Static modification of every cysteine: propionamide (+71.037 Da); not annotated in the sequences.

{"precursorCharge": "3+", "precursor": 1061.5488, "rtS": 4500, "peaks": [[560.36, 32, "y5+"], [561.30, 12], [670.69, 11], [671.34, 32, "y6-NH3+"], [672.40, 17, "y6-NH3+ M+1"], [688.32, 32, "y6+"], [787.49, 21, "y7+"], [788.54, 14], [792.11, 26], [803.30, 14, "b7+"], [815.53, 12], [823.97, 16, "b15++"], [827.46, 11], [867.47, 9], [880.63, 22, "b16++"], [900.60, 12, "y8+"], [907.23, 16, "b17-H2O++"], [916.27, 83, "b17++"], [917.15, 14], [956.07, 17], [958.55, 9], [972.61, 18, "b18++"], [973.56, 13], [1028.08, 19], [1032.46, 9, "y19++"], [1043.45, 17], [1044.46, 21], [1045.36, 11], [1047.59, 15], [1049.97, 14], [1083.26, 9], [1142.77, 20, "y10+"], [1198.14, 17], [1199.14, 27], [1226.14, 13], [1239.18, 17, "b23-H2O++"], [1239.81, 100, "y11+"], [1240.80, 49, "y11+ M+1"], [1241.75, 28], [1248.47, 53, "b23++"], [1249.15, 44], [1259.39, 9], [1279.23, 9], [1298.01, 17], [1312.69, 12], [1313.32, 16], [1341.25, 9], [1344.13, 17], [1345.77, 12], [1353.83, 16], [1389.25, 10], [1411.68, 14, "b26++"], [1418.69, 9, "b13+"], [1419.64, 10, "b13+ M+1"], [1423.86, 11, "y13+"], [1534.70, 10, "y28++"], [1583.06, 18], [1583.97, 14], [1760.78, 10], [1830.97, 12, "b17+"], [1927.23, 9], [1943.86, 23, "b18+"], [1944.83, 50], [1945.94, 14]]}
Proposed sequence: NSCGQIESETANLDIIALPEILVQPTSQK, fairly confident, 90%
PTMs: only the fixed ones
Precursor mass error: +2.2 ppm
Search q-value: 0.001
Precursor neutral mass: 3181.625 Da
Residues whose order the peaks leave open: S2-E7, S8-T10, A11-L13, D14-I15, E20-I21, P25-T26, S27-K29

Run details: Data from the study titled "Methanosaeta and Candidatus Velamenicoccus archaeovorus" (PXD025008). Conditions of this sample: run type: fraction series; organism: Methanosaeta and Candidatus Velamenicoccus archaeovorus (enrichment culture); material: cells; medium: methanogenic medium with limonene as carbon source; fraction: gel slice 01. Protein digestion was performed with trypsin. Instrument used: LTQ Orbitrap Velos. Fragmentation used: CID. Fragments were measured at unit resolution, so match them within 0.5 m/z.